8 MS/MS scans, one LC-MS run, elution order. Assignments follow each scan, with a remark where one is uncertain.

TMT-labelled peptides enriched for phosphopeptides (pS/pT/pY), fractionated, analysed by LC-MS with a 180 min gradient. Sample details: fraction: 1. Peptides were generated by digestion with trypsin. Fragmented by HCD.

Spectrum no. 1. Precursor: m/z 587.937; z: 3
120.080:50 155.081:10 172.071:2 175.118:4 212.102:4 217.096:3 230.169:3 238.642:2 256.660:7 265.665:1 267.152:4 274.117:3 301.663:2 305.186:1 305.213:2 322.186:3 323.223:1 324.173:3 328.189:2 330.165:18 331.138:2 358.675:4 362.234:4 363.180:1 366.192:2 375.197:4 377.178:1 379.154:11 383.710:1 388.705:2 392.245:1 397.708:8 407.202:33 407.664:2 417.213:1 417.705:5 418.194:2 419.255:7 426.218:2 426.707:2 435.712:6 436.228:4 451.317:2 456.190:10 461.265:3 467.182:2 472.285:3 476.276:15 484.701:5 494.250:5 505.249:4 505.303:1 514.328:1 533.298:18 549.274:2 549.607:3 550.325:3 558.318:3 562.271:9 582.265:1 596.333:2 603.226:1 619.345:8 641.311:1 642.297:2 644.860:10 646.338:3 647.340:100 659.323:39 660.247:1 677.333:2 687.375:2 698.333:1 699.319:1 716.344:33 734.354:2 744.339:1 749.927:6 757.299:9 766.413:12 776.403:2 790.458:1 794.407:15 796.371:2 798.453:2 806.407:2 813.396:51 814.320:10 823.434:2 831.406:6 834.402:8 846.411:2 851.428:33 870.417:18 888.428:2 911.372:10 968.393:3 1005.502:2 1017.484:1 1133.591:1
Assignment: [TMTpro]-GGGGNFGPGPGS[Phospho]NFR
Confidence: high, 99%
Backbone bonds with an ion: 14 of 14
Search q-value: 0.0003
Assignments:
  120.080 immonium F
  155.081 internal-GP
  172.071 internal-GN
  175.118 y1
  212.102 internal-GPG
  305.213 cleaved tag
  322.186 y2
  330.165 y6-H3PO4 2+
  358.675 y7-H3PO4 2+
  362.234 b1
  379.154 y6 2+
  407.202 y8-H3PO4 2+
  407.664 y7 2+
  419.255 b2
  435.712 y9-H3PO4 2+
  436.228 y3
  456.190 y8 2+
  476.276 b3
  484.701 y9 2+
  505.249 y4-H3PO4
  505.303 a4
  533.298 b4
  562.271 y5-H3PO4
  582.265 parent-NH3 3+
  603.226 y4
  619.345 a5
  647.340 b5
  659.323 y6-H3PO4
  660.247 y5
  716.344 y7-H3PO4
  757.299 y6
  766.413 a6
  776.403 b6-H2O
  794.407 b6
  813.396 y8-H3PO4
  814.320 y7
  823.434 a7
  834.402 b7-NH3
  851.428 b7
  870.417 y9-H3PO4
  911.372 y8
  968.393 y9
  1005.502 b9
  1017.484 y10-H3PO4

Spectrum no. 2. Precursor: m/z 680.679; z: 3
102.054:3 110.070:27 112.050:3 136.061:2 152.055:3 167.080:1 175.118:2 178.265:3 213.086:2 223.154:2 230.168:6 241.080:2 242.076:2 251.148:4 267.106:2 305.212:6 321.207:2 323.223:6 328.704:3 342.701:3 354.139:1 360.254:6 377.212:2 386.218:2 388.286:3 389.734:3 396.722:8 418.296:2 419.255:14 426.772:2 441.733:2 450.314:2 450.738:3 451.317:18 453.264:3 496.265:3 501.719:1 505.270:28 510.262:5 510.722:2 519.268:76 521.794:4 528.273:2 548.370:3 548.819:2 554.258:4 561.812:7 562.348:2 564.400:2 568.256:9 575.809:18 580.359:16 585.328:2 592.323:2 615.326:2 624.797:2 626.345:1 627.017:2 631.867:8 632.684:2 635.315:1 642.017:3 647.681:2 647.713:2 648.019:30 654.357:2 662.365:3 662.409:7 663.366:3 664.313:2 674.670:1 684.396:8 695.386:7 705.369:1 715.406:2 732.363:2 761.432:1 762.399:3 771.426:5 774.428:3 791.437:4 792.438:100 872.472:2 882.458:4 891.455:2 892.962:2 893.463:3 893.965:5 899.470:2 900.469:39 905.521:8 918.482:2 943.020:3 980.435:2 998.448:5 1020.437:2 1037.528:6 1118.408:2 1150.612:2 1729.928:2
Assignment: [TMTpro]-NPS[Phospho]VSEHLPDEK[TMTpro]
Confidence: fairly high, 90%
Backbone bonds with an ion: 7 of 11
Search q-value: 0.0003
Assignments:
  102.054 immonium E
  110.070 immonium H
  213.086 internal-PD
  223.154 internal-HL-CO
  251.148 internal-HL
  267.106 internal-EH
  305.212 cleaved tag
  354.139 internal-SEH
  396.722 y4 2+
  419.255 b1
  451.317 y1
  453.264 y5 2+
  519.268 b7-H3PO4 2+
  521.794 y6 2+
  562.348 y2-H2O
  568.256 b7 2+
  575.809 b8-H3PO4 2+
  580.359 y2
  585.328 b3-H3PO4
  624.797 b8 2+
  648.019 parent-H3PO4 3+
  664.313 b9-H2O 2+
  674.670 parent-H2O 3+
  684.396 b4-H3PO4
  695.386 y3
  762.399 y11-H3PO4 2+
  771.426 b5-H3PO4
  774.428 y4-H2O
  792.438 y4
  900.469 b6-H3PO4
  905.521 y5
  980.435 b6-H2O
  998.448 b6
  1037.528 b7-H3PO4
  1150.612 b8-H3PO4

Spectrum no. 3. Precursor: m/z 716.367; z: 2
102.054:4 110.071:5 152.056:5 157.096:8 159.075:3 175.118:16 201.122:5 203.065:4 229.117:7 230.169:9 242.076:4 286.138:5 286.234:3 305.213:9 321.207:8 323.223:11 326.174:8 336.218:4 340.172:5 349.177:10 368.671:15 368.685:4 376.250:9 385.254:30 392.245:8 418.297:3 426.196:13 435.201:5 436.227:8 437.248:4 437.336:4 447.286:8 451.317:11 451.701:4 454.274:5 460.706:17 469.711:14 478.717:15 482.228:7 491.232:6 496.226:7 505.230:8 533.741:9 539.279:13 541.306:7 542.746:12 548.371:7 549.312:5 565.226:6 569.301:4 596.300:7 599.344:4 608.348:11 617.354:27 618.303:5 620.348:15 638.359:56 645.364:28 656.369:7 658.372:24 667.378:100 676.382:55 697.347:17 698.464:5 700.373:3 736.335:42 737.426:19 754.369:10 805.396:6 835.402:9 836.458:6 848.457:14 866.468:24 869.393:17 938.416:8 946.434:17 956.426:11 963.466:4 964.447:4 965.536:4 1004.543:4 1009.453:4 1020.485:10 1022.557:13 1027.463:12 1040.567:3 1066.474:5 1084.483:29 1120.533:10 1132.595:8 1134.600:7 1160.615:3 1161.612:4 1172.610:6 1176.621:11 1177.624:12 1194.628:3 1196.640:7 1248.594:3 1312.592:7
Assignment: [TMTpro]-AATS[Phospho]PALFNR
Confidence: medium, 70%
Lower-ranked matches: [TMTpro]-AAT[Phospho]SPALFNR (very low, 20%)
Positional isomers that this scan does not fully resolve.
Assignments under the best match:
  175.118 y1
  305.213 cleaved tag
  376.250 b1
  436.227 y3
  447.286 b2
  549.312 y4
  617.354 b4-H3PO4
  620.348 y5
  667.378 parent-H3PO4 2+
  700.373 y6-NH3

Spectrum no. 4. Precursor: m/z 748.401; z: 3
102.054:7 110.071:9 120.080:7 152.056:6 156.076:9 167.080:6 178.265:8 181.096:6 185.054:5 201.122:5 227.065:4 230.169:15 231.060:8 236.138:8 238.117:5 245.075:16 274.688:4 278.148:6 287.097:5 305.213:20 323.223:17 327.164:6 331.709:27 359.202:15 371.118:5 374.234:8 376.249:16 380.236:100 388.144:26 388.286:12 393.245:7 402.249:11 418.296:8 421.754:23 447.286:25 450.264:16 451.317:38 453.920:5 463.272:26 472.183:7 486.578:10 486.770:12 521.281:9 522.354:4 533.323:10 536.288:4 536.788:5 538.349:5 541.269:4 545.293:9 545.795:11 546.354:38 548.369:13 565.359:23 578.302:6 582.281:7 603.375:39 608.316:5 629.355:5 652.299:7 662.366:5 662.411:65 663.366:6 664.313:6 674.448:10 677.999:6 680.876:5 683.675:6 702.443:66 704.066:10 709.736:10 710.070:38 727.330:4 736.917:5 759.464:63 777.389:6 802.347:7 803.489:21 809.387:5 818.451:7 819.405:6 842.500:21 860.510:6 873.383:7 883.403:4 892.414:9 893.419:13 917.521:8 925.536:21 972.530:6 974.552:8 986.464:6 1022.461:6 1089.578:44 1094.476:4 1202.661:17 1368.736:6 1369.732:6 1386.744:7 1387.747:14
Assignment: [TMTpro]-AAVGVTGNDITT[Phospho]PPNK[TMTpro]
Confidence: high, 98%
Backbone bonds with an ion: 14 of 15
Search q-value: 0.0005
Assignments:
  201.122 internal-VT
  287.097 internal-GND
  305.213 cleaved tag
  331.709 y3 2+
  376.249 b1
  380.236 y4 2+
  388.144 internal-TGND
  421.754 y5-H3PO4 2+
  447.286 b2
  451.317 y1
  546.354 b3
  565.359 y2
  603.375 b4
  662.411 y3
  674.448 a5
  702.443 b5
  759.464 y4
  803.489 b6
  842.500 b7-H2O
  860.510 b7
  974.552 b8
  1089.578 b9
  1202.661 b10
  1386.744 b12-H3PO4

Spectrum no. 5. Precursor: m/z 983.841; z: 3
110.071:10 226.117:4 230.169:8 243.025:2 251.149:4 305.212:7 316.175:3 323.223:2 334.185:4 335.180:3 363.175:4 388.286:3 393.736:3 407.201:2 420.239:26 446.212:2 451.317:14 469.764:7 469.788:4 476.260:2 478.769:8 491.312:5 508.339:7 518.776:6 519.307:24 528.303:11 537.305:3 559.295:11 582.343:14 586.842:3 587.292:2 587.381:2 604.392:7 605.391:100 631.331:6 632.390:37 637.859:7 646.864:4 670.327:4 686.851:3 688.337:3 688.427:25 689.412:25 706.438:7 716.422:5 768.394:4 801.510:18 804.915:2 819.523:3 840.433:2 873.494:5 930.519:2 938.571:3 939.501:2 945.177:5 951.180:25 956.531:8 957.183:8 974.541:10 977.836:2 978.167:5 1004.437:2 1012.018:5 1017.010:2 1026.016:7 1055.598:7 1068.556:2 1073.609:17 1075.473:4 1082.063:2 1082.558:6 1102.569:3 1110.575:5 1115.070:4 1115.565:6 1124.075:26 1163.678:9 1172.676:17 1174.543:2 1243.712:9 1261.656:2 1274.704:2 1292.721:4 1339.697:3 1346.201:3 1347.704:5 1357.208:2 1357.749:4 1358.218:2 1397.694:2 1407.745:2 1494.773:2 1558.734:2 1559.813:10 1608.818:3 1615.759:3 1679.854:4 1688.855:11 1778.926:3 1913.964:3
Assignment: [TMTpro]-DVLGPSTVVANSDEPQHLT[Phospho]PGK[TMTpro]
Confidence: high, 99%
Backbone bonds with an ion: 18 of 21
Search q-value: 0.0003
Assignments:
  110.071 immonium H
  226.117 internal-PQ
  251.149 internal-HL
  305.212 cleaved tag
  363.175 internal-PQH
  420.239 b1
  451.317 y1
  469.788 y6-H3PO4 2+
  476.260 internal-PQHL
  491.312 a2
  508.339 y2
  518.776 y6 2+
  519.307 b2
  582.343 y8-H3PO4 2+
  587.381 y3-H2O
  604.392 a3
  605.391 y3
  631.331 y8 2+
  632.390 b3
  646.864 y9-H3PO4 2+
  686.851 y9-H2O 2+
  688.427 y4-H3PO4
  689.412 b4
  768.394 y4-H2O
  801.510 y5-H3PO4
  804.915 y12-H3PO4 2+
  840.433 y13-H3PO4 2+
  873.494 b6
  938.571 y6-H3PO4
  939.501 y15-H3PO4 2+
  951.180 parent-H3PO4 3+
  956.531 b7-H2O
  974.541 b7
  977.836 parent-H2O 3+
  978.167 parent-NH3 3+
  1017.010 b17-H2O 2+
  1026.016 b17 2+
  1055.598 b8-H2O
  1073.609 b8
  1082.063 y18-H3PO4 2+
  1082.558 b18 2+
  1110.575 y19-H3PO4 2+
  1124.075 b19-H3PO4 2+
  1163.678 y8-H3PO4
  1172.676 b9
  1243.712 b10
  1261.656 y8
  1292.721 y9-H3PO4
  1357.749 b11
  1407.745 y10-H3PO4
  1494.773 y11-H3PO4
  1559.813 b13
  1608.818 y12-H3PO4
  1679.854 y13-H3PO4
  1688.855 b14
  1778.926 y14-H3PO4
  1913.964 b16

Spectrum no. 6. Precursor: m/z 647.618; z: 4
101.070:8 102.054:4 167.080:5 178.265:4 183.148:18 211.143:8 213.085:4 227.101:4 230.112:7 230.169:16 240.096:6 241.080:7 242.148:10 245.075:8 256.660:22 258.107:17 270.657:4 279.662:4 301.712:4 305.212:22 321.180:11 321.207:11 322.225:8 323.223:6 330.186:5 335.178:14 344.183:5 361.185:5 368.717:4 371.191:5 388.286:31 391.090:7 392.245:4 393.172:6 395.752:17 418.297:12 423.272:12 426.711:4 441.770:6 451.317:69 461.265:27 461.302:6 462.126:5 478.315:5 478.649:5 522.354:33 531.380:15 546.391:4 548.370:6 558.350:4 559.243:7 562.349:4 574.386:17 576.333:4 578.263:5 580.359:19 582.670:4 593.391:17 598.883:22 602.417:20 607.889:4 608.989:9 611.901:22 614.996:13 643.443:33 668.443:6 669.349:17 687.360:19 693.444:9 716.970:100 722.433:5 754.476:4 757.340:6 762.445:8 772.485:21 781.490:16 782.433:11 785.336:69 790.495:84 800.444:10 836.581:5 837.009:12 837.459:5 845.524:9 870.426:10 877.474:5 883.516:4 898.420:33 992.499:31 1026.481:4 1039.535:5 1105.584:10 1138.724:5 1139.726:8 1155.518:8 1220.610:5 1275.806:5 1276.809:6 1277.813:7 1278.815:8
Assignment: [TMTpro]-SS[Phospho]PEIQEPIK[TMTpro]PLEK[TMTpro]
Confidence: high, 98%
Backbone bonds with an ion: 12 of 13
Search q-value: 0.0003
Assignments:
  101.070 immonium Q
  102.054 immonium E
  183.148 internal-PI-CO
  211.143 internal-PI
  227.101 internal-PE
  230.112 internal-QE-CO
  240.096 internal-QE-H2O
  242.148 internal-IQ
  258.107 internal-QE
  305.212 cleaved tag
  371.191 internal-EIQ
  392.245 b1
  395.752 y4 2+
  451.317 y1
  461.265 b2-H3PO4
  478.315 y7 3+
  478.649 y7 3+ M+1
  546.391 internal-IK[TMTpro]
  559.243 b2
  562.349 y2-H2O
  580.359 y2
  611.901 y5 2+
  643.443 internal-PIK[TMTpro]
  668.443 y6 2+
  687.360 b4-H3PO4
  693.444 y3
  716.970 y7 2+
  757.340 a4
  772.485 y4-H2O
  781.490 y8 2+
  785.336 b4
  790.495 y4
  800.444 b5-H3PO4
  837.009 y9-NH3 2+
  845.524 y9 2+
  870.426 a5
  898.420 b5
  1026.481 b6
  1155.518 b7

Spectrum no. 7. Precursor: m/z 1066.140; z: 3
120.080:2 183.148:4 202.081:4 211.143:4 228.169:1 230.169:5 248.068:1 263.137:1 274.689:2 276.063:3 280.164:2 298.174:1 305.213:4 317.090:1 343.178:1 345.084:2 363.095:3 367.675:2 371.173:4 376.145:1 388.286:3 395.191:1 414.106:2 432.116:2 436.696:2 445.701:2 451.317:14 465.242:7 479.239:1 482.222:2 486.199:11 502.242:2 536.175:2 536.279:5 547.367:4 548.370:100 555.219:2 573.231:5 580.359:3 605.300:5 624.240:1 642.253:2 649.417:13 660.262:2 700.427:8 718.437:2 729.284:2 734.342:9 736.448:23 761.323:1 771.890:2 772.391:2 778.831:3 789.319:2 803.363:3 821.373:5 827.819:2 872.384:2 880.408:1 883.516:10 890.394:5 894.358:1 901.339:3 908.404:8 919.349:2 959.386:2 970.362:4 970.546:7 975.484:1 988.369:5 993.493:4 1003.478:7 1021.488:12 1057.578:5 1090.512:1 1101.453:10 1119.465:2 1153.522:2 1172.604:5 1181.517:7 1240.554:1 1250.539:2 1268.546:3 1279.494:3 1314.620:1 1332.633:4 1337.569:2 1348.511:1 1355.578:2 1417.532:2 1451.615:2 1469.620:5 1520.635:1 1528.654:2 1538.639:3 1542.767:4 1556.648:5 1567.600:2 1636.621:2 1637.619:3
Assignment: [TMTpro]-C[Carbamidomethyl]AS[Phospho]ESSIC[Carbamidomethyl]SSNSPLC[Carbamidomethyl]DSSFSTPK[TMTpro]
Confidence: high, 98%
Backbone bonds with an ion: 16 of 22
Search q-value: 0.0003
Assignments:
  120.080 immonium F
  183.148 internal-PL-CO
  202.081 internal-SN
  211.143 internal-PL
  248.068 internal-C[Carbamidomethyl]S
  274.689 y2 2+
  276.063 internal-C[Carbamidomethyl]D
  280.164 internal-SPL-H2O
  298.174 internal-SPL
  305.213 cleaved tag
  345.084 internal-C[Carbamidomethyl]DS-H2O
  363.095 internal-C[Carbamidomethyl]DS
  371.173 internal-PLC[Carbamidomethyl]
  376.145 internal-SSNS
  451.317 y1
  465.242 b1
  486.199 internal-PLC[Carbamidomethyl]D
  536.279 b2
  548.370 y2
  573.231 internal-PLC[Carbamidomethyl]DS
  605.300 b3-H3PO4
  649.417 y3
  660.262 internal-PLC[Carbamidomethyl]DSS
  718.437 y4-H2O
  734.342 b4-H3PO4
  736.448 y4
  771.890 y11 2+
  772.391 y11 2+ M+1
  821.373 b5-H3PO4
  883.516 y5
  901.339 b5-H2O
  908.404 b6-H3PO4
  919.349 b5
  970.546 y6
  988.369 b6-H2O
  1021.488 b7-H3PO4
  1057.578 y7
  1101.453 b7-H2O
  1119.465 b7
  1172.604 y8
  1181.517 b8-H3PO4
  1268.546 b9-H3PO4
  1279.494 b8
  1314.620 y9-H2O
  1332.633 y9
  1348.511 b9-H2O
  1355.578 b10-H3PO4
  1469.620 b11-H3PO4
  1542.767 y11
  1556.648 b12-H3PO4
  1567.600 b11
  1636.621 b12-H2O
  1637.619 b12-NH3

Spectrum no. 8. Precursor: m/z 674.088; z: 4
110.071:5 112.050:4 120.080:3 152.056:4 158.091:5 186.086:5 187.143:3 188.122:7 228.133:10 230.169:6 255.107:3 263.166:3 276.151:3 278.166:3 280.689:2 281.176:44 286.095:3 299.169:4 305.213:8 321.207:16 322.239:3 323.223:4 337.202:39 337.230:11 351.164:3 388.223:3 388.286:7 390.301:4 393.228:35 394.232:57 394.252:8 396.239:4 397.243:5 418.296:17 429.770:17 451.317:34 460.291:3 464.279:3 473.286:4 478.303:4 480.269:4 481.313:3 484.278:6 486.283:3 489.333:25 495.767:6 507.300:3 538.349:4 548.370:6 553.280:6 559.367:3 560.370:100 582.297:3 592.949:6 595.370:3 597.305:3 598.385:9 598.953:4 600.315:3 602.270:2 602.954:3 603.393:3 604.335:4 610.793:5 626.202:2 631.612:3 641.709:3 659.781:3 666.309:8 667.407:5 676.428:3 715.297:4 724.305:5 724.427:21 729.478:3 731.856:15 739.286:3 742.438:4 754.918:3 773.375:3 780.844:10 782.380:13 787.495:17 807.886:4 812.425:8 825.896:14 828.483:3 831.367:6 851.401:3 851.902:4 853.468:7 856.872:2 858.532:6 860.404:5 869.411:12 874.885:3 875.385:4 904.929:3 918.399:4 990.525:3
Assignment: [TMTpro]-IAALNASSTIEDDHEGS[Phospho]FK[TMTpro]
Confidence: high, 98%
Backbone bonds with an ion: 13 of 18
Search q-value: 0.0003
Assignments:
  110.071 immonium H
  120.080 immonium F
  158.091 internal-NA-CO
  186.086 internal-NA
  228.133 internal-LN
  299.169 internal-ALN
  305.213 cleaved tag
  390.301 a1
  418.296 b1
  451.317 y1
  489.333 b2
  495.767 y6-H3PO4 2+
  553.280 y7-H3PO4 2+
  560.370 b3
  598.385 y2
  602.270 y7 2+
  610.793 y8-H3PO4 2+
  659.781 y8 2+
  667.407 y3-H3PO4
  715.297 y9-H2O 2+
  724.305 y9 2+
  724.427 y4-H3PO4
  731.856 y10-H3PO4 2+
  780.844 y10 2+
  782.380 y11-H3PO4 2+
  787.495 b5
  825.896 y12-H3PO4 2+
  831.367 y11 2+
  853.468 y5-H3PO4
  858.532 b6
  869.411 y13-H3PO4 2+
  874.885 y12 2+
  875.385 y12 2+ M+1
  904.929 y14-H3PO4 2+
  918.399 y13 2+
  990.525 y6-H3PO4